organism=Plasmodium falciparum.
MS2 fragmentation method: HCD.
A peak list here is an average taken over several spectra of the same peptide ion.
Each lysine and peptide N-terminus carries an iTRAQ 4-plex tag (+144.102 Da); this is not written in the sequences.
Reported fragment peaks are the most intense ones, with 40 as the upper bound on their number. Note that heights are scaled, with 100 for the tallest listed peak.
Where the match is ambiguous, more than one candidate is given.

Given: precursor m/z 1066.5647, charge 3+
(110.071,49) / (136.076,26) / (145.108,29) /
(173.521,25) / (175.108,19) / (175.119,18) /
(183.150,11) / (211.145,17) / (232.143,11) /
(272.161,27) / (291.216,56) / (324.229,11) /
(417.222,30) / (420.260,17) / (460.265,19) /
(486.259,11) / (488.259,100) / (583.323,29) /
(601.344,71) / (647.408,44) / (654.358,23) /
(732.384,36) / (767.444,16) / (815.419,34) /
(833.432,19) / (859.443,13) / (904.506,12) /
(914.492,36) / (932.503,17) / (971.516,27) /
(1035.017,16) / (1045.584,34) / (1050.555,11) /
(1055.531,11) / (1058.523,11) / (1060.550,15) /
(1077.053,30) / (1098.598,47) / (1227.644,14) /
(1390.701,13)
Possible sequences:
* SANAIMTVIPLLNSHTYEPYALAYEK (99%)
Mods: only the fixed ones | Calculated monoisotopic mass: 3196.6722 Da | Share of listed intensity explained: 78% | From protein: Niemann-Pick type C1-related protein (NCR1, Q8I266) | Position in protein: 419-444 | Order not shown by the fragments: A2-N3, P10-T16, P19-A21
Fragment matches:
291.216	y1 +K
420.260	y2 +E
583.323	y3 +Y
654.358	y4 +A
767.444	y5 +L
1098.598	y8 +PYA
1227.644	y9 +E
1390.701	y10 +Y
1077.053	y17 2+
232.143	b1 +S
417.222	b3 +AN
488.259	b4 +A
601.344	b5 +I
732.384	b6 +M
833.432	b7 +T
932.503	b8 +V
1045.584	b9 +I
904.506	b16 2+
1050.555	b18 2+ +YE
815.419	b7-H2O
914.492	b8-H2O
460.265	a4
183.150	internal IP-CO
211.145	internal IP
324.229	internal IPL
110.071	immonium H
136.076	immonium Y
145.108	whole tag